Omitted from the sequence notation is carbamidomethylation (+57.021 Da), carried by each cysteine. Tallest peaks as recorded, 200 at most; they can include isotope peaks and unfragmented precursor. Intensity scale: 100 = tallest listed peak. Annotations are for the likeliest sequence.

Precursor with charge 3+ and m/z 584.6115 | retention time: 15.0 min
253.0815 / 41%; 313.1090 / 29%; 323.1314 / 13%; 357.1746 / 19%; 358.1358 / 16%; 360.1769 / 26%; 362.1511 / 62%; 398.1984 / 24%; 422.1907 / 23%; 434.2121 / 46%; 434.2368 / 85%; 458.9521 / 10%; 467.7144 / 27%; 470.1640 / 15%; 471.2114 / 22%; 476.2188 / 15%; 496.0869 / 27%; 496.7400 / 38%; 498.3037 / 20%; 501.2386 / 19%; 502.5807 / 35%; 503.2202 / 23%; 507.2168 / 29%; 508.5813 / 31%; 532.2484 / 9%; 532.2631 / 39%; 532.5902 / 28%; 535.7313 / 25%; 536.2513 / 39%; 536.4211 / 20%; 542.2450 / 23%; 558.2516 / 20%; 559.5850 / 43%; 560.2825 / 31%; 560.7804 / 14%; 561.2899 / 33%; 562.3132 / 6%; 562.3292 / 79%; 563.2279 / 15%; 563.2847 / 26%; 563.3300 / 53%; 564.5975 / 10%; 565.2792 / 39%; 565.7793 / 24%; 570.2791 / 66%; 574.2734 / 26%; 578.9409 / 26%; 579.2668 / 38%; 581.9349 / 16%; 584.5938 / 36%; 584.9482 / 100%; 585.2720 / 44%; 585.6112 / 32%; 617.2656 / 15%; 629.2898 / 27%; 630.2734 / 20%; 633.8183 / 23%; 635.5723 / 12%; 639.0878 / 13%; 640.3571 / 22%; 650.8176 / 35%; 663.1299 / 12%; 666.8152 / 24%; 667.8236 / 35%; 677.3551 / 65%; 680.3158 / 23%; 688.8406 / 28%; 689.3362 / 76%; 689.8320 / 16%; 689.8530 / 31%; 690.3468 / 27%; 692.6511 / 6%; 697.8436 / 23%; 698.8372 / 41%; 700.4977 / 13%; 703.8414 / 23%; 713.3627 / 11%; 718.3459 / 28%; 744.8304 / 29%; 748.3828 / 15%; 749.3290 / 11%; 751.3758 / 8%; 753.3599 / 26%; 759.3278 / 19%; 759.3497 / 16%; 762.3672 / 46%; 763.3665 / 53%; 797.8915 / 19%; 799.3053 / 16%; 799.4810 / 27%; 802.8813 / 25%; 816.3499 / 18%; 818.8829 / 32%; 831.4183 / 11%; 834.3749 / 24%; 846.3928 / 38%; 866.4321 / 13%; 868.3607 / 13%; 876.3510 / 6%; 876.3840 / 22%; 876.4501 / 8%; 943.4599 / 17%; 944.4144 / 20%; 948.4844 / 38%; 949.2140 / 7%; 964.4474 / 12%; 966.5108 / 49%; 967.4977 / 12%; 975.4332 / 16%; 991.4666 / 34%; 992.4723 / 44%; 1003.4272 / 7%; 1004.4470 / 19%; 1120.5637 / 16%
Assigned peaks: 434.2368: y4, 562.3292: y5, 677.3551: y6, 748.3828: y7, 876.4501: y8, 991.4666: y9, 560.2825: y10^2, 633.8183: y11^2, 697.8436: y12^2, 762.3672: y13^2, 508.5813: y13^3, 797.8915: y14^2, 532.2631: y14^3, 358.1358: b3, 876.3840: b7, 1004.4470: b8, 688.8406: y12-18^2, 689.3362: y12-17^2, 753.3599: y13-18^2, 578.9409: precursor-17^3, 560.7804: y10^2 13C, 563.3300: y5 13C, 689.8320: y12-17^2 13C
Best hit: (carb)-NAEQFKDQADKASTR (80%) / anything else (20%)
Precursor neutral mass: 1750.813 Da

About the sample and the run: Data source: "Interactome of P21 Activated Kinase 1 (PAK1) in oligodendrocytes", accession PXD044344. Taxon: Rattus norvegicus. Proteolysis: trypsin. Acquisition was done on timsTOF Pro.